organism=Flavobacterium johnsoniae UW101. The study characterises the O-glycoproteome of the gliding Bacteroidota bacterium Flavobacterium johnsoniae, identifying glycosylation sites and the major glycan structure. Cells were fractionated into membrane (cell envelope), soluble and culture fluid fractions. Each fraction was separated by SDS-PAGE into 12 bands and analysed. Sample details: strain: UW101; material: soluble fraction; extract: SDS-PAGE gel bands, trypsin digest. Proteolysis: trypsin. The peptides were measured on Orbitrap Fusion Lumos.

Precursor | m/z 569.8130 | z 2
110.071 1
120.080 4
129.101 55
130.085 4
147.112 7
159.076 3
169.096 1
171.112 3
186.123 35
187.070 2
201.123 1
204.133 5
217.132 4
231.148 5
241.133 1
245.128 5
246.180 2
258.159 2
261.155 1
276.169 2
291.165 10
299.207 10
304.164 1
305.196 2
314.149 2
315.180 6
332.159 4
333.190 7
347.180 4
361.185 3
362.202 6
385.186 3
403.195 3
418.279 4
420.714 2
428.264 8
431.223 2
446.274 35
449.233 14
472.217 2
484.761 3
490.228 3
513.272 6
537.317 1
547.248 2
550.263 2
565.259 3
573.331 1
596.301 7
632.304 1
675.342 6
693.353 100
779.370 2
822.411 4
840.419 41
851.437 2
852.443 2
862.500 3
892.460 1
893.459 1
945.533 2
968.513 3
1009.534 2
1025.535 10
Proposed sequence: IGKFPFSASGK, 0.99
Mods: none | Chemical formula: C54H83N13O14 | Calculated monoisotopic mass: 1137.6182 Da | Precursor mass error: -6.0 ppm | Matched intensity: 88% | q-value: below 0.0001 | Protein match: Dihydrolipoyl dehydrogenase (Fjoh_4676, A5FAU2) | Residues: 372-382 | Organism: Flavobacterium johnsoniae | Measured neutral mass: 1137.611 Da | Order not shown by the fragments: none
Interpreted peaks:
110.071 1 unassigned
120.080 4 immonium F
129.101 55 y1-H2O
130.085 4 y1-NH3
147.112 7 y1
159.076 3 int SA
169.096 1 unassigned
171.112 3 b2
186.123 35 y2-H2O
187.070 2 unassigned
201.123 1 unassigned
204.133 5 y2
217.132 4 int FP-CO
231.148 5 unassigned
241.133 1 unassigned
245.128 5 int FP
246.180 2 unassigned
258.159 2 unassigned
261.155 1 unassigned
276.169 2 int KF
291.165 10 y3
299.207 10 b3
304.164 1 unassigned
305.196 2 unassigned
314.149 2 int PFS-H2O
315.180 6 unassigned
332.159 4 int PFS
333.190 7 int GKF
347.180 4 y7++
361.185 3 unassigned
362.202 6 y4
385.186 3 unassigned
403.195 3 int PFSA
418.279 4 a4
420.714 2 y8++
428.264 8 b4-H2O
431.223 2 y5-H2O
446.274 35 b4
449.233 14 y5
472.217 2 unassigned
484.761 3 y9++
490.228 3 int PFSAS
513.272 6 y10++
537.317 1 unassigned
547.248 2 int PFSASG
550.263 2 unassigned
565.259 3 unassigned
573.331 1 unassigned
596.301 7 y6
632.304 1 unassigned
675.342 6 y7-H2O
693.353 100 y7
779.370 2 unassigned
822.411 4 y8-H2O
840.419 41 y8
851.437 2 unassigned
852.443 2 unassigned
862.500 3 unassigned
892.460 1 unassigned
893.459 1 unassigned
945.533 2 unassigned
968.513 3 y9
1009.534 2 unassigned
1025.535 10 y10